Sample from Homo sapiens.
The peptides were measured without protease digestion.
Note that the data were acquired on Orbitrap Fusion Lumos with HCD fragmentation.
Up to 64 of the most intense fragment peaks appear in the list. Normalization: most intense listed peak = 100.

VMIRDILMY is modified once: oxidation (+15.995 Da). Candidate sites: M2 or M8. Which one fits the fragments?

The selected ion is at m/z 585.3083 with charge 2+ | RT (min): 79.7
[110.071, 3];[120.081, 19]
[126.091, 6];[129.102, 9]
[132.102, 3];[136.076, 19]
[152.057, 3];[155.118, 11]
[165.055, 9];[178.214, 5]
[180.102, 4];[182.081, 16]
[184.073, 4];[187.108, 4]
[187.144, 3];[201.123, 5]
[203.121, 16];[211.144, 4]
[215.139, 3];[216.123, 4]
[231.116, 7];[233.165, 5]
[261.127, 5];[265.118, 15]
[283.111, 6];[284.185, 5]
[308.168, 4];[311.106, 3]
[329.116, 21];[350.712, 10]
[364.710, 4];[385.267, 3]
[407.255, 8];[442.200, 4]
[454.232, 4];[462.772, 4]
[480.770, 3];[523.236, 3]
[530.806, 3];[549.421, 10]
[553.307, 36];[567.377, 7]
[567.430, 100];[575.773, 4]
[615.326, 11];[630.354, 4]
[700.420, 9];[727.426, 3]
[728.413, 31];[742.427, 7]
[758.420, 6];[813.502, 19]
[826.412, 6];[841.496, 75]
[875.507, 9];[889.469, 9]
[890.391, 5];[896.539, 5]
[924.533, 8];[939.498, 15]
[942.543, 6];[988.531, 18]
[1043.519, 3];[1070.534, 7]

Localization to M8 is in line with y2 at 329.116, b6 at 728.413 and b7 at 841.496; localization to M2 is not. The site is M8: VMIRDILM(ox)Y.

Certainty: 0.99
Marked peaks: 136.076 -> Imm-Y; 182.081 -> y1; 203.121 -> a2; 231.116 -> b2; 265.118 -> y2-CH4SO; 308.168 -> b5++; 311.106 -> y2-H2O; 329.116 -> y2; 364.710 -> b6++; 442.200 -> y3; 553.307 -> p-CH4SO++; 615.326 -> b5; 700.420 -> a6; 728.413 -> b6; 813.502 -> a7; 826.412 -> y6; 841.496 -> b7; 924.533 -> b8-CH4SO; 939.498 -> y7; 988.531 -> b8; 1070.534 -> y8